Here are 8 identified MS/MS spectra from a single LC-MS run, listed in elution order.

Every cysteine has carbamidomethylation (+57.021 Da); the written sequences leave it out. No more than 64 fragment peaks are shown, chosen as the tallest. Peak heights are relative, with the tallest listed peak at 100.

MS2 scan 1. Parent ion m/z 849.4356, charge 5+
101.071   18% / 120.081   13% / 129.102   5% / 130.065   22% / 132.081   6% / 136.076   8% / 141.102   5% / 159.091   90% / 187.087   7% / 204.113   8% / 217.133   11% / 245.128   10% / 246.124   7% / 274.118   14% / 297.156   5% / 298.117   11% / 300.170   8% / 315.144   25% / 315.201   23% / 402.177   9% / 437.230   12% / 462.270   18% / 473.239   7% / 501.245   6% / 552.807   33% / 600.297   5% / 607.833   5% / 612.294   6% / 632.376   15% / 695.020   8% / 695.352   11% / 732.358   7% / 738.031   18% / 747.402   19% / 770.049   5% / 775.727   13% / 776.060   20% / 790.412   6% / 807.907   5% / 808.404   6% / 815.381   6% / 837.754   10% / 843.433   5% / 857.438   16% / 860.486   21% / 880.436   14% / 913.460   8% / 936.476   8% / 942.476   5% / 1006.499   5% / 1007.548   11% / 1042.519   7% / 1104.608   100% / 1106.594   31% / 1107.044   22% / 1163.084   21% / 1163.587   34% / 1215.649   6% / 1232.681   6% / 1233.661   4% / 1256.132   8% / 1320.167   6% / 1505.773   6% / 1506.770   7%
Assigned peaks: [(315.201, "y(3)"), (462.270, "y(4)"), (632.376, "y(6)"), (747.402, "y(7)"), (860.486, "y(8)"), (1007.548, "y(9)"), (1104.608, "y(10)"), (552.807, "y(10)^2+"), (1232.681, "y(11)"), (1505.773, "y(13)"), (300.170, "b(2)"), (437.230, "b(3)"), (600.297, "b(4)"), (807.907, "b(13)^2+"), (857.438, "b(14)^2+"), (1006.499, "b(17)^2+"), (695.020, "b(18)^3+"), (738.031, "b(19)^3+"), (1163.084, "b(20)^2+"), (775.727, "b(20)^3+"), (1256.132, "b(21)^2+"), (837.754, "b(21)^3+"), (1320.167, "b(22)^2+"), (880.436, "b(22)^3+"), (913.460, "b(23)^3+"), (942.476, "b(24)^3+"), (129.102, "y(1)-H2O"), (1215.649, "y(11)-NH3"), (607.833, "y(11)-H2O^2+"), (217.133, "int. PF-CO"), (245.128, "int. PF"), (246.124, "int. SW-CO"), (274.118, "int. SW"), (315.144, "int. WQ"), (402.177, "int. HYT"), (473.239, "int. PFLD"), (501.245, "int. WQVS"), (612.294, "int. PSNAEL"), (101.071, "imm. Q"), (120.081, "imm. F"), (136.076, "imm. Y"), (159.091, "imm. W"), (695.352, "b(18)^3+ isotope"), (776.060, "b(20)^3+ isotope"), (808.404, "b(13)^2+ isotope"), (1163.587, "b(20)^2+ isotope"), (1506.770, "y(13) isotope")]
Sequence: IWHYTGSILHKYDVPSNAELWQVSWQPFLDGIFPAK [firm, 99%]
Modified residues: none; Calculated monoisotopic mass: 4242.1367 Da; Order not shown by the fragments: I1-W2, T5-D13, P15-N17, G31-I32, P34-K36

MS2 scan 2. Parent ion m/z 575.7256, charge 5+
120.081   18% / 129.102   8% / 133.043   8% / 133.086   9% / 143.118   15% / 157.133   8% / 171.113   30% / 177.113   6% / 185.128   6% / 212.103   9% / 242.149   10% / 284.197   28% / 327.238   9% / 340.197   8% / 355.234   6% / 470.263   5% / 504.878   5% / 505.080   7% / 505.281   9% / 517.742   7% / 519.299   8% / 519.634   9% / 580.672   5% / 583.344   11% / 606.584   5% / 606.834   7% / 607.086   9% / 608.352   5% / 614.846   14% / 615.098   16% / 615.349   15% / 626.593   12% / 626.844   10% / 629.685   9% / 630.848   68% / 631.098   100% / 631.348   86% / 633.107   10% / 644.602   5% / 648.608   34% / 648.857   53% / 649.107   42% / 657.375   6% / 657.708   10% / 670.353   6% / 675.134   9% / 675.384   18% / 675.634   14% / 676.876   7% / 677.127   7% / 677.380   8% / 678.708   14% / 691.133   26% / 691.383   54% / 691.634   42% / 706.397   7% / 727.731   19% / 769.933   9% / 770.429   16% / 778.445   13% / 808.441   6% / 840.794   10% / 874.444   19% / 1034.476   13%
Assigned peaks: [(778.445, "y(12)^2+"), (519.299, "y(12)^3+"), (580.672, "y(14)^3+"), (629.685, "y(15)^3+"), (678.708, "y(16)^3+"), (727.731, "y(17)^3+"), (770.429, "y(18)^3+"), (808.441, "y(19)^3+"), (840.794, "y(20)^3+"), (171.113, "b(2)"), (284.197, "b(3)"), (355.234, "b(4)"), (769.933, "y(12)-NH3^2+"), (143.118, "a(2)"), (327.238, "a(4)"), (120.081, "imm. F"), (519.634, "y(12)^3+ isotope")]
Sequence: LGLAPNKFFM(ox)AIPFIRPLRDWLSR [good, 90%]
Modified residues: oxidation on M10; Calculated monoisotopic mass: 2873.5891 Da; Order not shown by the fragments: L1-G2, A11-I12, P13-R24

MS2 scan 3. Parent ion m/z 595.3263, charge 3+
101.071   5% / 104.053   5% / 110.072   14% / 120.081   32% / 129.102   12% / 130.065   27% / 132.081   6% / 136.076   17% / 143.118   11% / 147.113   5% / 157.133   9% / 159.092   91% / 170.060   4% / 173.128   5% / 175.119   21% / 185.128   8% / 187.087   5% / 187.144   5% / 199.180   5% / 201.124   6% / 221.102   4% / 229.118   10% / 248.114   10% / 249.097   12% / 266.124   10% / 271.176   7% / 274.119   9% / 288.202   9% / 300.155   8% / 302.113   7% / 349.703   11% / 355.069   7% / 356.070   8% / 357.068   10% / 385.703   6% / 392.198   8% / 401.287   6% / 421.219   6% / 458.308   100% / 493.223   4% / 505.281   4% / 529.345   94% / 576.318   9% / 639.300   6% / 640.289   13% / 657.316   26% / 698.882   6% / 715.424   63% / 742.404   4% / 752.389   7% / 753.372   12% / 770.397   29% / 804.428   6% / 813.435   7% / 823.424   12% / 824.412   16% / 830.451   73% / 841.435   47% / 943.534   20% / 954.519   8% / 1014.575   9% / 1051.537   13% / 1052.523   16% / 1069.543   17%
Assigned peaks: [(175.119, "y(1)"), (288.202, "y(2)"), (401.287, "y(3)"), (458.308, "y(4)"), (529.345, "y(5)"), (715.424, "y(6)"), (830.451, "y(7)"), (943.534, "y(8)"), (1014.575, "y(9)"), (266.124, "b(2)"), (657.316, "b(5)"), (770.397, "b(6)"), (385.703, "b(6)^2+"), (841.435, "b(7)"), (421.219, "b(7)^2+"), (954.519, "b(8)"), (1069.543, "b(9)"), (271.176, "y(2)-NH3"), (349.703, "y(6)-NH3^2+"), (248.114, "b(2)-H2O"), (249.097, "b(2)-NH3"), (493.223, "b(4)-NH3"), (639.300, "b(5)-H2O"), (640.289, "b(5)-NH3"), (752.389, "b(6)-H2O"), (753.372, "b(6)-NH3"), (823.424, "b(7)-H2O"), (824.412, "b(7)-NH3"), (1051.537, "b(9)-H2O"), (1052.523, "b(9)-NH3"), (101.071, "a(1)"), (742.404, "a(6)"), (813.435, "a(7)"), (157.133, "int. LA-CO"), (185.128, "int. LA"), (201.124, "int. LD-CO"), (229.118, "int. LD"), (274.119, "int. DW-CO"), (300.155, "int. ALD"), (302.113, "int. DW"), (392.198, "int. PFF"), (505.281, "int. PFFL"), (576.318, "int. PFFLA"), (110.072, "imm. H"), (120.081, "imm. F"), (159.092, "imm. W")]
Sequence: QHPFFLALDWAGLLR [firm, 99%]
Modified residues: none; Calculated monoisotopic mass: 1782.9570 Da; Order not shown by the fragments: Q1-H2, P3-F5

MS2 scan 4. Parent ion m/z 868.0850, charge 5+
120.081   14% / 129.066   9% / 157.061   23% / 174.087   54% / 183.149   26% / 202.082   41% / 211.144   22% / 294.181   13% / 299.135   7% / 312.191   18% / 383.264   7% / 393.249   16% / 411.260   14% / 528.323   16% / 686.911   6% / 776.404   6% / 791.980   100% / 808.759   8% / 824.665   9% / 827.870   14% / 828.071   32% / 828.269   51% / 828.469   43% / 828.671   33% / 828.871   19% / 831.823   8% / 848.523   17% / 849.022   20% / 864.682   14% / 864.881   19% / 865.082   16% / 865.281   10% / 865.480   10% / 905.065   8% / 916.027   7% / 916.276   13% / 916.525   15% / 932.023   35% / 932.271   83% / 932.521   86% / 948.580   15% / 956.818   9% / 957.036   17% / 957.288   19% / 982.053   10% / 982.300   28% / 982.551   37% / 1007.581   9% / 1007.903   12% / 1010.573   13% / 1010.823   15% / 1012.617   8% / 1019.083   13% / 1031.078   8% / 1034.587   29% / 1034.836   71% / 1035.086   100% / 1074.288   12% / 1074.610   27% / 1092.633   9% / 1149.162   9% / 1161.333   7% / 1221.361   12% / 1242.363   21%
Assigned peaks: [(686.911, "y(12)^2+"), (791.980, "y(14)^2+"), (528.323, "y(14)^3+"), (848.523, "y(15)^2+"), (905.065, "y(16)^2+"), (948.580, "y(17)^2+"), (1012.617, "y(18)^2+"), (1092.633, "y(19)^2+"), (1149.162, "y(20)^2+"), (831.823, "y(22)^3+"), (1007.581, "y(26)^3+"), (1074.288, "y(28)^3+"), (1242.363, "y(32)^3+"), (827.870, "y(36)^5+"), (202.082, "b(2)"), (299.135, "b(3)"), (174.087, "a(2)"), (864.682, "prec-NH3^5+"), (294.181, "int. PLT-H2O"), (312.191, "int. PLT"), (411.260, "int. PLTV"), (120.081, "imm. F"), (828.071, "y(36)^5+ isotope"), (828.269, "y(36)^5+ 2nd isotope"), (828.469, "y(36)^5+ 3rd isotope"), (849.022, "y(15)^2+ isotope"), (864.881, "prec-NH3^5+ isotope"), (865.082, "prec-NH3^5+ 2nd isotope"), (865.281, "prec-NH3^5+ 3rd isotope")]
Sequence: NSPLTVPM(ox)FLSLFSRHPVLCQSLLPILVQHITGPVRPR [good, 90%]
Modified residues: oxidation on M8; Calculated monoisotopic mass: 4335.3864 Da; Order not shown by the fragments: N1-S2, L4-V6, P7-L10, S11-L12, F13-H16, P17-V18, P25-I26, L27-R38

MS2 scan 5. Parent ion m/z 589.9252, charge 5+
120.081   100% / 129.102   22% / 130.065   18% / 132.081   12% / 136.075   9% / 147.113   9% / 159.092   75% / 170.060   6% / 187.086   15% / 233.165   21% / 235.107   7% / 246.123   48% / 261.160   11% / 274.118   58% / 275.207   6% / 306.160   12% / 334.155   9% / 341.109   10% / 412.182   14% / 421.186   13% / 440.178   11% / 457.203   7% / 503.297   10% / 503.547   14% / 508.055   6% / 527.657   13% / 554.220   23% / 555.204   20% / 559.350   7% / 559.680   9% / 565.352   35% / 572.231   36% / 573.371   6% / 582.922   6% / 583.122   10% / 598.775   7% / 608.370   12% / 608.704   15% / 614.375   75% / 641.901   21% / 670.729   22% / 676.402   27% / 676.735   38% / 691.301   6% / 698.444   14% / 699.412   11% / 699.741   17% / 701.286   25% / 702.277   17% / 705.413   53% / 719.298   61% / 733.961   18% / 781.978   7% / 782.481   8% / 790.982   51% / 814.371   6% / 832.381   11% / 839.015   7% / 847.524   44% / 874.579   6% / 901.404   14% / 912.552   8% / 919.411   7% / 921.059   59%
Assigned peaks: [(147.113, "y(1)"), (275.207, "y(2)"), (874.579, "y(8)"), (573.371, "y(11)^2+"), (641.901, "y(12)^2+"), (698.444, "y(13)^2+"), (733.961, "y(14)^2+"), (790.982, "y(15)^2+"), (527.657, "y(15)^3+"), (847.524, "y(16)^2+"), (565.352, "y(16)^3+"), (921.059, "y(17)^2+"), (614.375, "y(17)^3+"), (676.402, "y(18)^3+"), (705.413, "y(19)^3+"), (457.203, "b(5)"), (572.231, "b(6)"), (719.298, "b(7)"), (832.381, "b(8)"), (919.411, "b(9)"), (129.102, "y(1)-H2O"), (781.978, "y(15)-H2O^2+"), (839.015, "y(16)-NH3^2+"), (912.552, "y(17)-NH3^2+"), (341.109, "b(4)-NH3"), (440.178, "b(5)-NH3"), (554.220, "b(6)-H2O"), (555.204, "b(6)-NH3"), (701.286, "b(7)-H2O"), (702.277, "b(7)-NH3"), (814.371, "b(8)-H2O"), (901.404, "b(9)-H2O"), (691.301, "a(7)"), (233.165, "int. FL-CO"), (246.123, "int. SW-CO"), (261.160, "int. FL"), (274.118, "int. SW"), (306.160, "int. WF-CO"), (334.155, "int. WF"), (421.186, "int. SWF"), (120.081, "imm. F"), (159.092, "imm. W"), (676.735, "y(18)^3+ isotope"), (782.481, "y(15)-H2O^2+ isotope")]
Sequence: QGDGVDFLSWFLNALHSALGGTKKKKK [firm, 99%]
Modified residues: none; Calculated monoisotopic mass: 2944.5923 Da; Order not shown by the fragments: Q1-V5, S17-L19, G20-K25

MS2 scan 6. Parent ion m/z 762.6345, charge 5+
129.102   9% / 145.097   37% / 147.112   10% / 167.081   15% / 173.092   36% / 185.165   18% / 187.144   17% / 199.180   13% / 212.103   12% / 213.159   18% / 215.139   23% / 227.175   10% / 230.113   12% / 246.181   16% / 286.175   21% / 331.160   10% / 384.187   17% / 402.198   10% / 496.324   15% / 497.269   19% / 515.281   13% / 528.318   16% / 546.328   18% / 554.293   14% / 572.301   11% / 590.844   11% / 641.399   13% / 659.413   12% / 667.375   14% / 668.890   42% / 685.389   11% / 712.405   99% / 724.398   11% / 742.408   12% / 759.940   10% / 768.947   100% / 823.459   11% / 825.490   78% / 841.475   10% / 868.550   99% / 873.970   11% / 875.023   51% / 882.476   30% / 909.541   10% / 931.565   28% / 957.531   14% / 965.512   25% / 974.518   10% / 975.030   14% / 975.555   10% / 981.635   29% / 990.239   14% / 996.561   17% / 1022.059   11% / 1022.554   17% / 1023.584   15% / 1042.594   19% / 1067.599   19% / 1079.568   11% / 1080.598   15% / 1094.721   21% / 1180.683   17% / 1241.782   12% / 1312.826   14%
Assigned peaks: [(147.112, "y(1)"), (246.181, "y(2)"), (496.324, "y(4)"), (996.561, "y(8)"), (1067.599, "y(9)"), (1180.683, "y(10)"), (590.844, "y(10)^2+"), (668.890, "y(12)^2+"), (712.405, "y(13)^2+"), (768.947, "y(14)^2+"), (825.490, "y(15)^2+"), (875.023, "y(16)^2+"), (931.565, "y(17)^2+"), (990.239, "y(27)^3+"), (173.092, "b(2)"), (230.113, "b(3)"), (331.160, "b(4)"), (402.198, "b(5)"), (515.281, "b(6)"), (572.301, "b(7)"), (685.389, "b(8)"), (742.408, "b(9)"), (841.475, "b(10)"), (759.940, "b(16)^2+"), (882.476, "b(18)^2+"), (974.518, "b(20)^2+"), (1080.598, "b(22)^2+"), (129.102, "y(1)-H2O"), (212.103, "b(3)-H2O"), (384.187, "b(5)-H2O"), (497.269, "b(6)-H2O"), (554.293, "b(7)-H2O"), (667.375, "b(8)-H2O"), (724.398, "b(9)-H2O"), (823.459, "b(10)-H2O"), (873.970, "b(18)-NH3^2+"), (965.512, "b(20)-H2O^2+"), (1022.059, "b(21)-H2O^2+"), (1022.554, "b(21)-NH3^2+"), (145.097, "a(2)"), (185.165, "int. LV-CO"), (199.180, "int. IL-CO"), (213.159, "int. LV"), (227.175, "int. IL"), (286.175, "int. TAL")]
Sequence: TAGTALGLGVVNILHTMNPSLVILSGVLASHYIHIVK [firm, 99%]
Modified residues: none; Calculated monoisotopic mass: 3808.1437 Da; Order not shown by the fragments: T1-A2, V11-T16, M17-N18, P19-S20, G26-V27, S30-I33, H34-I35

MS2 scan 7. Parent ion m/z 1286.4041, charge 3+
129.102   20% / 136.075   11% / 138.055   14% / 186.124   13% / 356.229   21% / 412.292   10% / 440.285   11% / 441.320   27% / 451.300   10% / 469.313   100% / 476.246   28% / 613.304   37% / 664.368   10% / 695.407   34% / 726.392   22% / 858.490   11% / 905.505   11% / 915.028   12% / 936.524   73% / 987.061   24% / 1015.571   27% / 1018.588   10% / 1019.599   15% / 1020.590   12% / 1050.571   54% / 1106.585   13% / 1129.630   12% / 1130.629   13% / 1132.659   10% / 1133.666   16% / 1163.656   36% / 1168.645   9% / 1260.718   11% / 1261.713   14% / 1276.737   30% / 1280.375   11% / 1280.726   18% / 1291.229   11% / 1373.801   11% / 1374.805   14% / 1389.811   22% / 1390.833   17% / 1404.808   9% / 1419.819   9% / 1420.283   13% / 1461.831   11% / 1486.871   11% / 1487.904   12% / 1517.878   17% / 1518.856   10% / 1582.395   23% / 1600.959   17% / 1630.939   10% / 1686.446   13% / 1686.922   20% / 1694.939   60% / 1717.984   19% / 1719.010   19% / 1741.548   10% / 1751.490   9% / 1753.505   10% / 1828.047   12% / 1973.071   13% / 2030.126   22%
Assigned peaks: [(476.246, "y(6)"), (613.304, "y(7)"), (726.392, "y(8)"), (936.524, "y(10)"), (1050.571, "y(11)"), (1163.656, "y(12)"), (1276.737, "y(13)"), (1389.811, "y(14)"), (1517.878, "y(15)"), (1630.939, "y(16)"), (1717.984, "y(17)"), (987.061, "y(20)^2+"), (2030.126, "y(21)"), (1015.571, "y(21)^2+"), (1419.819, "y(28)^2+"), (1694.939, "y(33)^2+"), (1751.490, "y(34)^2+"), (186.124, "b(2)"), (356.229, "b(4)"), (469.313, "b(5)"), (695.407, "b(7)"), (1019.599, "b(10)"), (1132.659, "b(11)"), (1260.718, "b(12)"), (1373.801, "b(13)"), (1486.871, "b(14)"), (1600.959, "b(15)"), (1828.047, "b(17)"), (1291.229, "b(25)^2+"), (129.102, "y(1)-H2O"), (1686.446, "y(33)-NH3^2+"), (451.300, "b(5)-H2O"), (441.320, "a(5)"), (1280.726, "prec-NH3^3+"), (412.292, "int. KGLL"), (664.368, "int. PEPNIL"), (1261.713, "b(12) isotope"), (1374.805, "b(13) isotope")]
Sequence: GKGLLPEPNILQLLNNLGPSASLQLLLNPLLHGSAGGK [firm, 99%]
Modified residues: none; Calculated monoisotopic mass: 3856.1938 Da; Order not shown by the fragments: G1-K2, G3-L4, P6-E7, P8-I10, N16-L17, P19-A21, P29-L30, G33-K38

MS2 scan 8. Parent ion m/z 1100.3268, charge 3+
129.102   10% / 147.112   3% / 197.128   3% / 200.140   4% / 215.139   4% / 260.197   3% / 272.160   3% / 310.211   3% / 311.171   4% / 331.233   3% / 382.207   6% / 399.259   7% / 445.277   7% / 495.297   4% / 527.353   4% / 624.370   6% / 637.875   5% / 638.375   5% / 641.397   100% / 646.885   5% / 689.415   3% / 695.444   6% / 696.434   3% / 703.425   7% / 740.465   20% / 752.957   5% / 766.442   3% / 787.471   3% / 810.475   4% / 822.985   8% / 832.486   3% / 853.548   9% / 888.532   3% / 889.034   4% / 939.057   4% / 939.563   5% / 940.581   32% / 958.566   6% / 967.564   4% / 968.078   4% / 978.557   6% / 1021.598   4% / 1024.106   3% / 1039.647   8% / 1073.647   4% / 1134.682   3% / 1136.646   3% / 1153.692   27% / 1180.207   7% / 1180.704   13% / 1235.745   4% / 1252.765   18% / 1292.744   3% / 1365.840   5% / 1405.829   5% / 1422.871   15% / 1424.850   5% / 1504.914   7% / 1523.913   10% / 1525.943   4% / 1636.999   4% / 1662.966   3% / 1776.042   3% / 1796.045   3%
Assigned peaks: [(147.112, "y(1)"), (260.197, "y(2)"), (331.233, "y(3)"), (445.277, "y(4)"), (641.397, "y(6)"), (740.465, "y(7)"), (853.548, "y(8)"), (940.581, "y(9)"), (1039.647, "y(10)"), (1153.692, "y(11)"), (1252.765, "y(12)"), (1365.840, "y(13)"), (1422.871, "y(14)"), (1523.913, "y(15)"), (1636.999, "y(16)"), (215.139, "b(2)"), (399.259, "b(4)"), (527.353, "b(5)"), (695.444, "b(7)"), (1021.598, "b(10)"), (1134.682, "b(11)"), (1235.745, "b(12)"), (1292.744, "b(13)"), (646.885, "b(13)^2+"), (1405.829, "b(14)"), (703.425, "b(14)^2+"), (1504.914, "b(15)"), (752.957, "b(15)^2+"), (1662.966, "b(17)"), (1776.042, "b(18)"), (888.532, "b(18)^2+"), (939.057, "b(19)^2+"), (967.564, "b(20)^2+"), (1024.106, "b(21)^2+"), (1073.647, "b(22)^2+"), (1180.207, "b(24)^2+"), (129.102, "y(1)-H2O"), (624.370, "y(6)-NH3"), (889.034, "y(18)-H2O^2+"), (197.128, "b(2)-H2O"), (310.211, "b(3)-H2O"), (637.875, "b(13)-H2O^2+"), (638.375, "b(13)-NH3^2+"), (787.471, "b(16)-H2O^2+"), (822.985, "b(17)-H2O^2+"), (958.566, "b(20)-H2O^2+"), (200.140, "int. AK"), (272.160, "int. LTG"), (311.171, "int. PVN"), (382.207, "int. PVNA"), (939.563, "b(19)^2+ isotope"), (1180.704, "b(24)^2+ isotope")]
Sequence: ITLAKPAPQTLTGLVSALTGLVNVSLVPVNALK [firm, 99%]
Modified residues: none; Calculated monoisotopic mass: 3297.9639 Da; Order not shown by the fragments: I1-T2, L3-A4, P6-A7, P8-T10, S16-A17, P28-V29

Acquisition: Sample organism: Homo sapiens. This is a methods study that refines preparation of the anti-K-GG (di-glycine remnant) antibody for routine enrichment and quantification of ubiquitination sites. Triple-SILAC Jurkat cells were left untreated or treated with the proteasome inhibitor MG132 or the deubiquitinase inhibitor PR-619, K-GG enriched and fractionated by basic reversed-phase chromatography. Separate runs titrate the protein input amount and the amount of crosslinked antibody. Recorded for this sample: extract: K-GG peptide immunoprecipitation; dose: 15 mg protein input. Digestion of the proteins employed trypsin. Fragmentation = HCD.